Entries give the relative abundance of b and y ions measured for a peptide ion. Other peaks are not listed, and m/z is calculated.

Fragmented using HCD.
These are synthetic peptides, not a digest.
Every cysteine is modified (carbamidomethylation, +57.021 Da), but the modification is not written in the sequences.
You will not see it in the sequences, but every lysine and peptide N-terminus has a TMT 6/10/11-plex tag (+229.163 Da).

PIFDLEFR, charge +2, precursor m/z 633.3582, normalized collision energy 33
[322.19, 100.0] y2
[702.40, 67.0] b4
[564.31, 58.0] y4
[944.53, 43.0] b6
[175.12, 26.0] y1
[440.31, 13.0] b2
[815.49, 12.0] b5
[587.38, 7.0] b3
[826.41, 6.0] y6
[1091.60, 5.0] b7
[679.34, 3.0] y5
[939.49, 3.0] y7
[451.23, 2.0] y3

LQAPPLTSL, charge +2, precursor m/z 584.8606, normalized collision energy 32
[542.35, 100.0] b3
[849.54, 34.0] b6
[219.13, 30.0] y2
[471.31, 19.0] b2
[950.59, 14.0] b7
[639.40, 11.0] b4
[627.37, 8.0] y6
[132.10, 7.0] y1
[343.25, 3.0] b1
[1037.62, 2.0] b8
[530.32, 1.0] y5

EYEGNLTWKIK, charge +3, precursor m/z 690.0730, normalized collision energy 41
[822.38, 100.0] b5
[376.28, 98.0] y1
[359.21, 84.0] b1
[489.36, 65.0] y2
[651.32, 45.0] b3
[935.47, 44.0] b6
[522.28, 40.0] b2
[1036.51, 40.0] b7
[846.62, 31.0] y3
[708.34, 27.0] b4
[790.43, 24.0] b9^2
[1032.70, 24.0] y4
[1133.74, 22.0] y5
[567.38, 20.0] y5^2
[516.85, 19.0] y4^2
[709.45, 17.0] y8^2
[855.50, 17.0] y10^2
[1222.59, 13.0] b8
[423.81, 9.0] y3^2
[680.94, 9.0] y7^2
[623.92, 7.0] y6^2
[773.97, 6.0] y9^2
[846.97, 6.0] b10^2
[1246.83, 4.0] y6
[1417.89, 4.0] y8

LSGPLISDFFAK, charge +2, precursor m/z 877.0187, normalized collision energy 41
[343.25, 100.0] b1
[376.28, 84.0] y1
[697.44, 76.0] b5
[430.29, 73.0] b2
[487.31, 66.0] b3
[447.31, 62.0] y2
[741.45, 54.0] y4
[1012.59, 43.0] b8
[943.51, 37.0] y6
[594.38, 36.0] y3
[810.53, 27.0] b6
[584.36, 20.0] b4
[856.48, 13.0] y5
[1056.59, 12.0] y7
[1159.66, 10.0] b9
[897.56, 8.0] b7
[1410.78, 7.0] y11
[1266.73, 5.0] y9
[1306.72, 5.0] b10
[1323.75, 5.0] y10
[1169.68, 2.0] y8
[1377.76, 2.0] b11

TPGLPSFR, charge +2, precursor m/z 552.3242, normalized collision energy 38
[773.43, 100.0] y7
[331.22, 84.0] b1
[598.38, 60.0] b4
[175.12, 58.0] y1
[485.29, 25.0] b3
[506.27, 22.0] y4
[782.46, 14.0] b6
[322.19, 7.0] y2
[676.38, 7.0] y6
[929.53, 6.0] b7
[387.22, 3.0] y7^2
[619.36, 2.0] y5
[409.22, 1.0] y3
[695.43, 1.0] b5

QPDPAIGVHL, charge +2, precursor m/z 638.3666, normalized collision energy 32
[269.16, 100.0] y2
[570.31, 84.0] b3
[1007.57, 58.0] b8
[908.50, 38.0] b7
[358.23, 34.0] b1
[706.42, 33.0] y7
[572.82, 32.0] b9^2
[738.40, 24.0] b5
[425.25, 17.0] y4
[851.48, 14.0] b6
[918.50, 10.0] y9
[368.23, 6.0] y3
[538.33, 6.0] y5
[609.37, 1.0] y6

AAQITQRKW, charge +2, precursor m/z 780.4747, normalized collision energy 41
[500.30, 100.0] b3
[301.21, 73.0] b1
[372.24, 50.0] b2
[562.36, 50.0] y2
[613.39, 42.0] b4
[714.43, 30.0] b5
[1259.74, 29.0] y8
[842.49, 22.0] b6
[998.59, 22.0] b7
[947.56, 15.0] y5
[1188.71, 13.0] y7
[846.51, 12.0] y4

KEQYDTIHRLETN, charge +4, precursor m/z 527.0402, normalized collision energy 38
[561.81, 100.0] b5^2
[612.34, 43.0] b6^2
[422.77, 32.0] b3^2
[133.06, 22.0] y1
[624.68, 22.0] b11^3
[769.40, 20.0] y6
[543.98, 14.0] b9^3
[358.74, 13.0] b2^2
[294.22, 9.0] b1^2
[632.34, 9.0] y5
[668.88, 9.0] b7^2
[234.11, 6.0] y2
[385.20, 6.0] y6^2
[658.37, 4.0] b12^3
[581.67, 3.0] b10^3
[737.41, 3.0] b8^2
[882.48, 2.0] y7
[441.74, 1.0] y7^2
[491.94, 1.0] b8^3
[587.43, 1.0] b1